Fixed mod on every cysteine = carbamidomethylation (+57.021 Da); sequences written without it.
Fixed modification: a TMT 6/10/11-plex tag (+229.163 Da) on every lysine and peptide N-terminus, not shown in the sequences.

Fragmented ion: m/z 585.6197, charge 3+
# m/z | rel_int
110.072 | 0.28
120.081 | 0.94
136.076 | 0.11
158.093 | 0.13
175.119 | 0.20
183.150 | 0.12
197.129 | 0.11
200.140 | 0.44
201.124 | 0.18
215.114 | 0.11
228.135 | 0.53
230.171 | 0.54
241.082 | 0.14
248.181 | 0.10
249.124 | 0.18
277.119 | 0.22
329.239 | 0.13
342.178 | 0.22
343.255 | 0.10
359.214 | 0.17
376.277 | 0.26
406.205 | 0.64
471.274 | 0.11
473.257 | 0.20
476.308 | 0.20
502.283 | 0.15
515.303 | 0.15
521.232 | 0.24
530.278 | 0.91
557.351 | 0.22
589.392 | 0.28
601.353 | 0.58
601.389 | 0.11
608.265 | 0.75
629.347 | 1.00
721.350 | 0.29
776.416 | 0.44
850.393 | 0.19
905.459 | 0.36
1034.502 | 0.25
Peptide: ENGVFEEISN[Deamidated]SSGR - very strong
Molecular formula: C70[13C]4H116N19[15N]O29 | Calculated monoisotopic mass: 1753.8322 Da | Precursor error: +2.9 ppm | Protein: Neuroplastin (Nptn, P97300) | Location: 274-287 | Stretches of unproven order: S11-G13
Labelled peaks: 120.081 is immonium F, 158.093 is y1-NH3, 175.119 is y1, 201.124 is internal-IS, 215.114 is y2-NH3, 230.171 is intact tag, 249.124 is internal-FE-CO, 277.119 is internal-FE, 359.214 is b1, 406.205 is y4, 473.257 is b2, 502.283 is a3, 521.232 is y5, 530.278 is b3, 601.353 is a4, 608.265 is y6, 629.347 is b4, 721.350 is y7, 776.416 is b5, 850.393 is y8, 905.459 is b6, 1034.502 is b7

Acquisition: The specimen is from Mus musculus. Recorded for this sample: strain: C57BL/6J; material: pancreatic islets.